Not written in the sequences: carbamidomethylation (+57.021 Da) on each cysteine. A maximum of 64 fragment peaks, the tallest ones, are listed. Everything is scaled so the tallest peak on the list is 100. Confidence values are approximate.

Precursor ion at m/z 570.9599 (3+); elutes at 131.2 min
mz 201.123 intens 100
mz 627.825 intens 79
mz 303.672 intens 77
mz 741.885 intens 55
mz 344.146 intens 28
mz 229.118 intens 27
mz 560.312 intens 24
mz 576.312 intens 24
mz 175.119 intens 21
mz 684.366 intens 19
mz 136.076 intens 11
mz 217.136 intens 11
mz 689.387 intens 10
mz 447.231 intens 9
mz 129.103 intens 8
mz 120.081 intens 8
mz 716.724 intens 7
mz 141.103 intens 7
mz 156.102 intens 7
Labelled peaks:
- 120.08: imm F
- 175.12: y1+
- 201.12: a2+
- 229.12: b2+
- 344.15: b3+
- 576.31: y5+
- 627.83: y11++
- 684.37: y12++
- 689.39: y6+
- 741.89: y13++
Match: DIDIPFEGIISNISR with a sodium ion in place of a proton (+21.982 Da) (unlocalised) (confidence 0.40) or none of these (confidence 0.60)
Precursor neutral mass: 1709.858 Da

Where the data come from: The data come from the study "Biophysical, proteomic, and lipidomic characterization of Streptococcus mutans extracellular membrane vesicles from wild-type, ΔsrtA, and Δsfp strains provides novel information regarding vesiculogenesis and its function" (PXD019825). Material from Streptococcus mutans serotype C was analysed. Recorded for this sample: material: cytoplasmic membrane; medium: Terleckyj defined medium; genotype: wild type. Peptides were produced with trypsin as the protease. Instrument used: Q Exactive HF.